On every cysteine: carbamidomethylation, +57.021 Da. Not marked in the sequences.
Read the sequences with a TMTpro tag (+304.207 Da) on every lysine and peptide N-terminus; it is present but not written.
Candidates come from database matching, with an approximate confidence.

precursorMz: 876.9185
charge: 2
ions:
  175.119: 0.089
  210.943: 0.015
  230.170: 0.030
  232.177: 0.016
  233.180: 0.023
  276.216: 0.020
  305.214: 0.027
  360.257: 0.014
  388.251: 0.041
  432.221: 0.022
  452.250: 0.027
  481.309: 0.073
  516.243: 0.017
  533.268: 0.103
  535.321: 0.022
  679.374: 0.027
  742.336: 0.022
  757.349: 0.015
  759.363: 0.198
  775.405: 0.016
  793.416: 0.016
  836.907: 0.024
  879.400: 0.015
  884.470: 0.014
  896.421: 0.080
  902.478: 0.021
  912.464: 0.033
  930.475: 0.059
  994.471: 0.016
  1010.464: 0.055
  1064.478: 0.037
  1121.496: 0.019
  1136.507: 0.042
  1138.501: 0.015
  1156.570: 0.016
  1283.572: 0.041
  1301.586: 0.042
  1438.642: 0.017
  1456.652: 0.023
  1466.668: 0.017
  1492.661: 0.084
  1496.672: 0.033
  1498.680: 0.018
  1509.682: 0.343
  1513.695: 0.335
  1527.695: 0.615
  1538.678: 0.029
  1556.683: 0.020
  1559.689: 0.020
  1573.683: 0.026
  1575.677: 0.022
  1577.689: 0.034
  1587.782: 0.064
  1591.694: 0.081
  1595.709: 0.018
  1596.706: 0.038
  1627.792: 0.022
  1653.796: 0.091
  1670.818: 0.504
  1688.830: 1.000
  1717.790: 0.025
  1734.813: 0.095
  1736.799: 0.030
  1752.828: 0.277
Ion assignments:
175.119,y1
432.221,y3
533.268,y4
759.363,y6
896.421,y7
1010.464,y8
994.471,b5
516.243,y4-NH3
742.336,y6-NH3
879.400,y7-NH3
1121.496,y9-NH3
1752.828,precursor
305.214,whole tag
Sequence: M[Dioxidation]FQNHPETQER
Match confidence: 40%
Also possible: none

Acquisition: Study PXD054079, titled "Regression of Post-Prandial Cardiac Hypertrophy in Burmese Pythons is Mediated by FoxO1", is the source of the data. Sampled organism(s): Python bivittatus. The sample: material: heart ventricle tissue; mixed: pooled feeding timepoints (TMT multiplex). The digesting enzyme was trypsin. The peptides were measured on Q Exactive HF-X. The peak lists were processed by MaxQuant, which moves fragments of known charge to their 1+ m/z.